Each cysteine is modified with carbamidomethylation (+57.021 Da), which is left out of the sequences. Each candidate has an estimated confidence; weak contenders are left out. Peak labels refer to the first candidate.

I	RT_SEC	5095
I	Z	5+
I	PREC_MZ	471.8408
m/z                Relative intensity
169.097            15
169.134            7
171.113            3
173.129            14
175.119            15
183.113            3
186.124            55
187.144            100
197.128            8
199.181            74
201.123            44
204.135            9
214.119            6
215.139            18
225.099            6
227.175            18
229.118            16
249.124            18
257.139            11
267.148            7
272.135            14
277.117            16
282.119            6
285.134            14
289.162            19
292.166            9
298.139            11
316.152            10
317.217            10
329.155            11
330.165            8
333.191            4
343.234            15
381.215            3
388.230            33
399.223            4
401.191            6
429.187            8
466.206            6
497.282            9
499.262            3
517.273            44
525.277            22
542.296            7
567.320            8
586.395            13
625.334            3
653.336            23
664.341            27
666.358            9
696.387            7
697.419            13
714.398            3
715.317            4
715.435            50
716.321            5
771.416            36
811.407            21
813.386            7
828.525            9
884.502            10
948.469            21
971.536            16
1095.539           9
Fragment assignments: 175.119 [y1], 186.124 [a2], 214.119 [b2], 272.135 [y2-NH3], 282.119 [int GSH], 289.162 [y2], 329.155 [int GDR], 388.230 [y3], 429.187 [int GSHF], 499.262 [y4-H2O], 517.273 [y4], 664.341 [y5], 811.407 [y6], 948.469 [y7], 1095.539 [y8]
Peptide call: NVGDRPVQIGSHFHFFEVNR
Estimated confidence: 90%
Elemental formula: C106H155N33O29
Theoretical neutral mass: 2354.1668 Da
Matched intensity: 28%
Bonds covered: 9 of 19
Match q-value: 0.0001
Protein's organism: Helicobacter pylori
Observed mass: 2354.168 Da
Residues the ladder does not order: N1-V2, G3-H12
Probably co-isolated: TLDLSLGFSHPVK, 3+, precursor 471.93. Ions: 215.139 [b2], 330.165 [b3], 343.234 [y3], 714.398 [y6], 771.416 [y7], 884.502 [y8], 971.536 [y9]

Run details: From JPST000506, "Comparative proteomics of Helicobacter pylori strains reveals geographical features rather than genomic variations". Conditions of this sample: organism: Helicobacter pylori. enzyme=trypsin.